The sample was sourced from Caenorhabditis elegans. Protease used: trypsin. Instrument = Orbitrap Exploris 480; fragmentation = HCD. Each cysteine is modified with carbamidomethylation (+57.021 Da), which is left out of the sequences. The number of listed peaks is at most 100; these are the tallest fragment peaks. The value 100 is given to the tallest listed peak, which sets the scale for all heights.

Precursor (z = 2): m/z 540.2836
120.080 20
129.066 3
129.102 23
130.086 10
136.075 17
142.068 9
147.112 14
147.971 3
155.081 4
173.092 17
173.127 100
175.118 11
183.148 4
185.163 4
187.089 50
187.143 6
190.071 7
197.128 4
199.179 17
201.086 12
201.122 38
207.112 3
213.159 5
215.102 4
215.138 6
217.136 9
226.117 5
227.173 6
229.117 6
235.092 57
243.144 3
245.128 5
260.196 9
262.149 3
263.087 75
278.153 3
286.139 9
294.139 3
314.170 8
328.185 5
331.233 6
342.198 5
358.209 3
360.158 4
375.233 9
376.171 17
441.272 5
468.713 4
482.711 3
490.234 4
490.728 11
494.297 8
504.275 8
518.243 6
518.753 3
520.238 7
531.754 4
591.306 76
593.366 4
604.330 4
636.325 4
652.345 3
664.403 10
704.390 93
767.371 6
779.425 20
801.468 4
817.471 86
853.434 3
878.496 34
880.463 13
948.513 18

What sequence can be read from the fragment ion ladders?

The precursor has m/z 540.2836 and charge 2+, which gives a neutral mass of 1078.553 Da.

Stepping through the y ions from the C-terminus, beginning from water plus a proton (19.018):
y1 175.118: +156.100 = R
y2 262.149: +87.031 = S
y3 375.233: +113.084 = L/I
y4 504.275: +129.042 = E
y5 591.306: +87.031 = S
y6 704.390: +113.084 = L/I
y7 817.471: +113.081 = L/I
y8 948.513: +131.042 = M
Gap from the last y ion to MH+: 131.05 = M

b series read N-terminus first; origin at a proton (1.007):
b2 263.087: +262.080 = tentatively D + F, or D + M(+15.99), or M + M, order unknown
b3 376.171: +113.084 = L/I

The matched peptide reads MMIISELSR and has a calculated mass of 1078.551 Da. These steps cannot tell L from I.

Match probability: 99%
Labelled peaks:
173.13 → IS-CO internal
704.39 → y(6)
817.47 → y(7)
591.31 → y(5)
263.09 → b(2)
235.09 → a(2)
201.12 → IS internal
948.51 → y(8)
199.18 → II-CO internal
376.17 → b(3)
175.12 → y(1)
217.14 → MI-CO internal
375.23 → y(3)
504.28 → y(4)
227.17 → II internal
245.13 → MI internal
358.21 → y(3)-NH3
262.15 → y(2)